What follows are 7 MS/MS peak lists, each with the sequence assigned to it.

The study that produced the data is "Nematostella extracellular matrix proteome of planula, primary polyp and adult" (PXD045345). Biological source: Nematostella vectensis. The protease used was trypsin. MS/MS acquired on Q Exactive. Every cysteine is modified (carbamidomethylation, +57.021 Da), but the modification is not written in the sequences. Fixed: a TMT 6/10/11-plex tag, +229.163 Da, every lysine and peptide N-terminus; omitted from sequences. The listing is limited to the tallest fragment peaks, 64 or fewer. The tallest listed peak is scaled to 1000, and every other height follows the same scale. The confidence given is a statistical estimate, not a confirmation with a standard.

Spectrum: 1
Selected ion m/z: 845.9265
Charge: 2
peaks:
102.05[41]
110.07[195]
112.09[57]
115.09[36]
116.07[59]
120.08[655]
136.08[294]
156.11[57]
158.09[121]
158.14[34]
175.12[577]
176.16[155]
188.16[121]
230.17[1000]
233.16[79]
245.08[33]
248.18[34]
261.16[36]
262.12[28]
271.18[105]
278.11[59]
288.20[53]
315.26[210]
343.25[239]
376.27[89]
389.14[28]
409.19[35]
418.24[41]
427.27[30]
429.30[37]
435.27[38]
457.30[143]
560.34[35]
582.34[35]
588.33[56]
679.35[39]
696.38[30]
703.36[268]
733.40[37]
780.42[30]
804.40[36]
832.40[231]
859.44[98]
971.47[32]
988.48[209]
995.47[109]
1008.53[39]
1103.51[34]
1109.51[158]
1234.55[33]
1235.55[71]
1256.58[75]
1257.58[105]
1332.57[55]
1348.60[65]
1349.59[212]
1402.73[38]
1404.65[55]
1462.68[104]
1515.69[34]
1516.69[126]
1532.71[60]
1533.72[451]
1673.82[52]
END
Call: LNMDEYNFFLR (confident, 99%)
Calculated monoisotopic mass: 1689.8388 Da
Precursor error: -0.2 ppm
Backbone bonds with an ion: 10 of 10
Residues whose order the peaks leave open: none
Assignments: 102.05 is imm. E; 112.09 is imm. R-NH3; 120.08 is imm. F; 136.08 is imm. Y; 158.09 is y1-NH3; 175.12 is y1; 230.17 is cleaved tag; 233.16 is int. FL-CO; 245.08 is int. DE; 261.16 is int. FL; 262.12 is int. NF; 271.18 is y2-NH3; 278.11 is int. YN; 288.20 is y2; 315.26 is a1; 343.25 is b1; 409.19 is int. NFF; 418.24 is y3-NH3; 429.30 is a2; 435.27 is y3; 457.30 is b2; 560.34 is a3; 582.34 is y4; 588.33 is b3; 679.35 is y5-NH3; 696.38 is y5; 703.36 is b4; 804.40 is a5; 832.40 is b5; 859.44 is y6; 988.48 is y7; 995.47 is b6; 1103.51 is y8; 1109.51 is b7; 1234.55 is y9; 1256.58 is b8; 1257.58 is b8 M+1; 1348.60 is y10

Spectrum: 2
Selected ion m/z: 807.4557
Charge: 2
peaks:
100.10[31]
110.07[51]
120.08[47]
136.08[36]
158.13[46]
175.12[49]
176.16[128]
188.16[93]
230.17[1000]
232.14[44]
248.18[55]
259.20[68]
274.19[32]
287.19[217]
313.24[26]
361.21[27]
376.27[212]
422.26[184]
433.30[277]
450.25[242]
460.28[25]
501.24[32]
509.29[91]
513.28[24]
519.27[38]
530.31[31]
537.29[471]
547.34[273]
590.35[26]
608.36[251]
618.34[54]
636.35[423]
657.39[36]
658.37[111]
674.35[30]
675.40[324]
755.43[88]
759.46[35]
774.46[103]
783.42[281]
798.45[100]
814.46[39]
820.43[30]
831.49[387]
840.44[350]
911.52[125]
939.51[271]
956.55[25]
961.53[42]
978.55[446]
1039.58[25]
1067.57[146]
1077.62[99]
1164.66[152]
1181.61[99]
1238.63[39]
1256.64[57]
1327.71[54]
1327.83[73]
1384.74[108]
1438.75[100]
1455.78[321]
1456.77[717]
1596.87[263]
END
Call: GYSVFGVQNGK (confident, 99%)
Calculated monoisotopic mass: 1612.8979 Da
Precursor error: -0.6 ppm
Backbone bonds with an ion: 10 of 10
Residues whose order the peaks leave open: none
Assignments: 120.08 is imm. F; 136.08 is imm. Y; 230.17 is cleaved tag; 259.20 is a1; 287.19 is b1; 376.27 is y1; 422.26 is a2; 433.30 is y2; 450.25 is b2; 509.29 is a3; 519.27 is b3-H2O; 530.31 is y3-NH3; 537.29 is b3; 547.34 is y3; 608.36 is a4; 618.34 is b4-H2O; 636.35 is b4; 657.39 is y4-H2O; 658.37 is y4-NH3; 675.40 is y4; 755.43 is a5; 774.46 is y5; 783.42 is b5; 798.45 is precursor-H2O²⁺; 814.46 is y6-NH3; 831.49 is y6; 840.44 is b6; 911.52 is a7; 939.51 is b7; 961.53 is y7-NH3; 978.55 is y7; 1039.58 is a8; 1067.57 is b8; 1077.62 is y8; 1164.66 is y9; 1181.61 is b9; 1238.63 is b10; 1327.71 is y10

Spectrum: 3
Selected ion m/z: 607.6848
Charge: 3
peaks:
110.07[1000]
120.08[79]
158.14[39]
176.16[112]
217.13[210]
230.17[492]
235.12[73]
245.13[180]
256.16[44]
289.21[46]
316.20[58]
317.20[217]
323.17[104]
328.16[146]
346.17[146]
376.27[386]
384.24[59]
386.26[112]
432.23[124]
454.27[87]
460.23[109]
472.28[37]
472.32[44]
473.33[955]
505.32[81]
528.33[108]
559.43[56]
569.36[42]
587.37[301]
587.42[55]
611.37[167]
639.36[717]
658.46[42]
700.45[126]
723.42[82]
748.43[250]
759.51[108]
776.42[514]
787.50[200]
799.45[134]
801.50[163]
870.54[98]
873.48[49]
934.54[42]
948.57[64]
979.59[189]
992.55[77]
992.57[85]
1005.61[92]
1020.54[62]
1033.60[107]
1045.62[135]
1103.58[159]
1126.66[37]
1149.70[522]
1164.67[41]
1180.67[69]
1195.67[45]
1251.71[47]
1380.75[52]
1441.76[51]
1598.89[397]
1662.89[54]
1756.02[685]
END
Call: SPPQHPFTINPK (confident, 99%)
Calculated monoisotopic mass: 1820.0350 Da
Precursor error: -1.4 ppm
Backbone bonds with an ion: 9 of 11
Residues whose order the peaks leave open: P2-Q4
Assignments: 110.07 is imm. H; 120.08 is imm. F; 217.13 is int. PF-CO; 230.17 is cleaved tag; 235.12 is int. HP; 245.13 is int. PF; 289.21 is a1; 317.20 is b1; 323.17 is int. PPQ; 328.16 is int. PFT-H2O; 346.17 is int. PFT; 376.27 is y1; 386.26 is a2; 460.23 is int. PPQH; 473.33 is y2; 569.36 is y3-H2O; 587.37 is y3; 611.37 is a4; 639.36 is b4; 700.45 is y4; 748.43 is a5; 776.42 is b5; 801.50 is y5; 873.48 is b6; 948.57 is y6; 992.55 is a7; 1020.54 is b7; 1045.62 is y7; 1103.58 is b8-H2O; 1164.67 is y8-H2O

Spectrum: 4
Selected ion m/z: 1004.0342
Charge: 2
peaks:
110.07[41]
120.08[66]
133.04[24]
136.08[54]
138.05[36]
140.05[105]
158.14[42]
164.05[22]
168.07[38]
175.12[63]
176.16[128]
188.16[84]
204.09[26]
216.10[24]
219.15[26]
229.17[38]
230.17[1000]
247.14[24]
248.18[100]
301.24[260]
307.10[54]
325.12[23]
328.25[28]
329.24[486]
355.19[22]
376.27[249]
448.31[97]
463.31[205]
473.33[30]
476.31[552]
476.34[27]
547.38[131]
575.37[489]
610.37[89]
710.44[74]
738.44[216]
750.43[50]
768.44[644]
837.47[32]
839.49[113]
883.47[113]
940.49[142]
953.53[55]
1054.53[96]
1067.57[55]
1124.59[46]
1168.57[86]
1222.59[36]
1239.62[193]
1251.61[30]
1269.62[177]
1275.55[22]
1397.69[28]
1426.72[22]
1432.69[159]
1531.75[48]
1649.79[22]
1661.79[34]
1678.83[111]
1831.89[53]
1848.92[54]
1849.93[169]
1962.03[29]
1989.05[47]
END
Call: VFVYTNNGDGTFSK (confident, 99%)
Calculated monoisotopic mass: 2006.0515 Da
Precursor error: +1.2 ppm
Backbone bonds with an ion: 12 of 13
Residues whose order the peaks leave open: G10-T11
Assignments: 120.08 is imm. F; 136.08 is imm. Y; 216.10 is int. TN; 219.15 is int. FV-CO; 230.17 is cleaved tag; 247.14 is int. FV; 301.24 is a1; 329.24 is b1; 376.27 is y1; 448.31 is a2; 463.31 is y2; 476.31 is b2; 547.38 is a3; 575.37 is b3; 610.37 is y3; 710.44 is a4; 738.44 is b4; 750.43 is y5-H2O; 768.44 is y5; 839.49 is b5; 883.47 is y6; 940.49 is y7; 953.53 is b6; 1054.53 is y8; 1067.57 is b7; 1124.59 is b8; 1168.57 is y9; 1222.59 is b9-NH3; 1239.62 is b9; 1251.61 is y10-H2O; 1269.62 is y10; 1397.69 is b11; 1432.69 is y11; 1531.75 is y12; 1661.79 is y13-NH3; 1678.83 is y13

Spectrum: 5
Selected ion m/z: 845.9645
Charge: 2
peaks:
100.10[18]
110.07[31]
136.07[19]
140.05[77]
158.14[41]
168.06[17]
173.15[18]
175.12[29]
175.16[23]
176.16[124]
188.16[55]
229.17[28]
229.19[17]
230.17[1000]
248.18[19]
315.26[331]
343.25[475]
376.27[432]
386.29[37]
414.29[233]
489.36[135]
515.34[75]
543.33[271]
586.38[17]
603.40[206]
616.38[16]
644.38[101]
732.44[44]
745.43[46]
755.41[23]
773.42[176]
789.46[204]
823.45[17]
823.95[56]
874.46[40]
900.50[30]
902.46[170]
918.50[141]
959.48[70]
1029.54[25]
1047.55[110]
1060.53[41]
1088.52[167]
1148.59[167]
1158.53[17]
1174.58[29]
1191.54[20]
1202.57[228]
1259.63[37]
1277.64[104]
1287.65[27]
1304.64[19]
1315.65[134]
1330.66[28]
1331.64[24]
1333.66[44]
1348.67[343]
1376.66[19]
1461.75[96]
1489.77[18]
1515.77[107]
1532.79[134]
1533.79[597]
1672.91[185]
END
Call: IAETEEGENIK (confident, 99%)
Calculated monoisotopic mass: 1689.9191 Da
Precursor error: -2.7 ppm
Backbone bonds with an ion: 10 of 10
Residues whose order the peaks leave open: none
Assignments: 230.17 is cleaved tag; 315.26 is a1; 343.25 is b1; 376.27 is y1; 386.29 is a2; 414.29 is b2; 489.36 is y2; 515.34 is a3; 543.33 is b3; 586.38 is y3-NH3; 603.40 is y3; 616.38 is a4; 644.38 is b4; 732.44 is y4; 745.43 is a5; 755.41 is b5-H2O; 773.42 is b5; 789.46 is y5; 874.46 is a6; 900.50 is y6-H2O; 902.46 is b6; 918.50 is y6; 959.48 is b7; 1029.54 is y7-H2O; 1047.55 is y7; 1060.53 is a8; 1088.52 is b8; 1148.59 is y8; 1174.58 is a9; 1202.57 is b9; 1259.63 is y9-H2O; 1277.64 is y9; 1287.65 is a10; 1315.65 is b10; 1330.66 is y10-H2O; 1331.64 is y10-NH3; 1348.67 is y10

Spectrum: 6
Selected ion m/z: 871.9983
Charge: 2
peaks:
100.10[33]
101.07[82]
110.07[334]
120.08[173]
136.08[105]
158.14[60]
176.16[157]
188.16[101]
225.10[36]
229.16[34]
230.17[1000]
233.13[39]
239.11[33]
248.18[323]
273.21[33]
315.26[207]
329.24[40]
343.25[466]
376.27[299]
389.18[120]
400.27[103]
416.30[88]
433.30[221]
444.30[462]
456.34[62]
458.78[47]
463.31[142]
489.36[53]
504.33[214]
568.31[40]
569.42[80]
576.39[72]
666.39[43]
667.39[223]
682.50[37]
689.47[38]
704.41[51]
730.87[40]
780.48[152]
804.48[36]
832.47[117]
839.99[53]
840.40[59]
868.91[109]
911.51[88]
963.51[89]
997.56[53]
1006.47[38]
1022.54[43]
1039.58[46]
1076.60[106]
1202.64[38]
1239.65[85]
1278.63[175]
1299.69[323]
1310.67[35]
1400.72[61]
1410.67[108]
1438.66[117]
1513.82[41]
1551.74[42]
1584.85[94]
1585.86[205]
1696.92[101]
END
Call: LTPYQMLYAGK (confident, 99%)
Calculated monoisotopic mass: 1741.9843 Da
Precursor error: -1.3 ppm
Backbone bonds with an ion: 10 of 10
Residues whose order the peaks leave open: none
Assignments: 101.07 is imm. Q; 136.08 is imm. Y; 230.17 is cleaved tag; 315.26 is a1; 343.25 is b1; 376.27 is y1; 389.18 is int. PYQ; 416.30 is a2; 433.30 is y2; 444.30 is b2; 504.33 is y3; 667.39 is y4; 704.41 is b4; 780.48 is y5; 804.48 is a5; 832.47 is b5; 911.51 is y6; 963.51 is b6; 1022.54 is y7-NH3; 1039.58 is y7; 1076.60 is b7; 1202.64 is y8; 1239.65 is b8; 1299.69 is y9; 1400.72 is y10

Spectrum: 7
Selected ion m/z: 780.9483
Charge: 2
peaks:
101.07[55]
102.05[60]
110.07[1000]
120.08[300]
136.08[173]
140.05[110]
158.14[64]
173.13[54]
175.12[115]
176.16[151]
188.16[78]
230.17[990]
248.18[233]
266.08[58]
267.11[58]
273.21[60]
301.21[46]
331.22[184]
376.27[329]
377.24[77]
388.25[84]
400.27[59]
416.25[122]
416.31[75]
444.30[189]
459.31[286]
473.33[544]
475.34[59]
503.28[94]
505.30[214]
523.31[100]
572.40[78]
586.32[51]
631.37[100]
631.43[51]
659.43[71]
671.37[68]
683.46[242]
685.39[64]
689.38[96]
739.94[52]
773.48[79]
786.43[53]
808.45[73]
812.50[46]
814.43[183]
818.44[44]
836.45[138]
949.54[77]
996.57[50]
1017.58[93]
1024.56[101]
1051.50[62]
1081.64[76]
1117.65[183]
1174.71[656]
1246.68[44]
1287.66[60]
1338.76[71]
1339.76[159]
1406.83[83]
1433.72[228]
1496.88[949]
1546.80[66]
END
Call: WSM[Oxidation]VEPLPK (probable, 90%)
Calculated monoisotopic mass: 1559.8787 Da
Precursor error: +2.1 ppm
Backbone bonds with an ion: 6 of 8
Residues whose order the peaks leave open: M3-V4, P6-L7
Assignments: 102.05 is imm. E; 230.17 is cleaved tag; 376.27 is y1; 388.25 is a1; 416.25 is b1; 473.33 is y2; 503.28 is b2; 586.32 is b3-CH4SO; 683.46 is y4; 685.39 is b4-CH4SO; 812.50 is y5; 814.43 is b5-CH4SO; 1024.56 is b7-CH4SO; 1081.64 is y8-CH4SO